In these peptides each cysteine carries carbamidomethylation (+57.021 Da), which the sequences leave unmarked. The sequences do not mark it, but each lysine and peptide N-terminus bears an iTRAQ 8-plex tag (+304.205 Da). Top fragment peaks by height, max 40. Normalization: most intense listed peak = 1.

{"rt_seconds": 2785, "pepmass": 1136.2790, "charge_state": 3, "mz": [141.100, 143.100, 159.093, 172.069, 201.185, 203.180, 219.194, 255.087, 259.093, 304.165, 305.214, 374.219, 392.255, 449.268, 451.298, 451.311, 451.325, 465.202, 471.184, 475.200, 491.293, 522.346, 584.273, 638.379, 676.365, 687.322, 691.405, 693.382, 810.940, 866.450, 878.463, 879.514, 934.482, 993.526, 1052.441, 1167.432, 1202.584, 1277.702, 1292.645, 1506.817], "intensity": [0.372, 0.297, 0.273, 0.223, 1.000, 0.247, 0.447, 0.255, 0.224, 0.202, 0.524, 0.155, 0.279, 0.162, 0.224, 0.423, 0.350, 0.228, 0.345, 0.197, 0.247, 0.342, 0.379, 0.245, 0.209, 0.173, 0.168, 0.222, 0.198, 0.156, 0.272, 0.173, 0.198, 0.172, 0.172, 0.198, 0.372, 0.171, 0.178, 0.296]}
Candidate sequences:
1. SGPFGQIFRPDNFVFGQSGAGNNWAK (confidence 90%)
Modifications: only the fixed ones | Calculated monoisotopic mass: 3405.7468 Da | Intensity explained: 31% | Bonds covered: 8 of 25 | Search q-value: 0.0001 | Protein match: Tubulin beta chain (Ahy_B04g069891, A0A444ZDX1) | Residues: 78-103 | Neutral mass: 3405.815 Da | Residues whose order the peaks leave open: S1-G2, P3-F4, G5-Q6, I7-D11, F13-A20, G21-W24
Fragment assignments:
159.093	imm(W)
304.165	internal VFG
305.214	intact tag
449.268	b2
451.325	y1
522.346	y2
691.405	y3-NH3
693.382	b4
810.940	b12(2+)
878.463	b6
993.526	y6
1277.702	b9-NH3
1506.817	b11

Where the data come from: The biological source of the sample is Arachis hypogaea. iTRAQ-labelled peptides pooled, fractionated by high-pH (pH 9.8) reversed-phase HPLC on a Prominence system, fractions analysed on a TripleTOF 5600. Protease used: trypsin. The instrument in this experiment was TripleTOF 5600.